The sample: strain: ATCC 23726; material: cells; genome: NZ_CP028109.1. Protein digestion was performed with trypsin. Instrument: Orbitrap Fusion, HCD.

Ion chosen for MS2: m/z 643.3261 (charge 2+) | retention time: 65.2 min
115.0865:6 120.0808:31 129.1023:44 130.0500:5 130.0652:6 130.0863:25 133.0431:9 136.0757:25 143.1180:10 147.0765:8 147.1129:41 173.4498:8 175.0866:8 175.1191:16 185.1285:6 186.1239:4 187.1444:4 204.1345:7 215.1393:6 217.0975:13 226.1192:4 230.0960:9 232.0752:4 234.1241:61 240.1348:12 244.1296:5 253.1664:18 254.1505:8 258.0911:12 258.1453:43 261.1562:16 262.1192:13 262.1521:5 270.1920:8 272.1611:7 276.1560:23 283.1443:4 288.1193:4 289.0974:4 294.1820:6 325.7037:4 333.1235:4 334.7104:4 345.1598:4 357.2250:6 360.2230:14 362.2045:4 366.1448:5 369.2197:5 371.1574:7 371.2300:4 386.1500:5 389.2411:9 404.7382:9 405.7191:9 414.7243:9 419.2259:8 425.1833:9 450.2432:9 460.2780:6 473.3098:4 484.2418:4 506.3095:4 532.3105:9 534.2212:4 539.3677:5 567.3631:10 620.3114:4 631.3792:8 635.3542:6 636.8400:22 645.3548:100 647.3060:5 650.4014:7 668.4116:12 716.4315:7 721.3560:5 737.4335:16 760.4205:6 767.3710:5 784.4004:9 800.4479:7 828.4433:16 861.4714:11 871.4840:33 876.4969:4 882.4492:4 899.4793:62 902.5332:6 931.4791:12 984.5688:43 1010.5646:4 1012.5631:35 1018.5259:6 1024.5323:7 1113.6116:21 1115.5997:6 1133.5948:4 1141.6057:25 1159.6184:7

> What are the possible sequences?
NFYTEGTIVNK (secure, 99%)

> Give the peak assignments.
234.1241 [a(2)], 129.1023 [y(1)-H2O], 147.1129 [y(1)], 120.0808 [Imm-F], 136.0757 [Imm-Y], 130.0863 [y(1)-NH3], 261.1562 [y(2)], 360.2230 [y(3)], 262.1192 [b(2)], 861.4714 [y(8)], 425.1833 [b(3)], 631.3792 [y(6)], 254.1505 [int(GTI-H2O)], 272.1611 [int(GTI)], 1024.5323 [y(9)], 760.4205 [y(7)], 244.1296 [y(2)-NH3], 371.2300 [int(GTIV)], 473.3098 [y(4)], 288.1193 [int(TEG)]

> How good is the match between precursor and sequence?
Expected m/z 643.3248; deviation +2.0 ppm.

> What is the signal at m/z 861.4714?
m/z 861.4714 = y(8); the last 8 residues (TEGTIVNK), charge 1+.

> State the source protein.
Autotransporter beta-domain protein (HMPREF0397_0488, D5RBA3), residues 574 to 584.

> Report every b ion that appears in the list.
b2 and b3.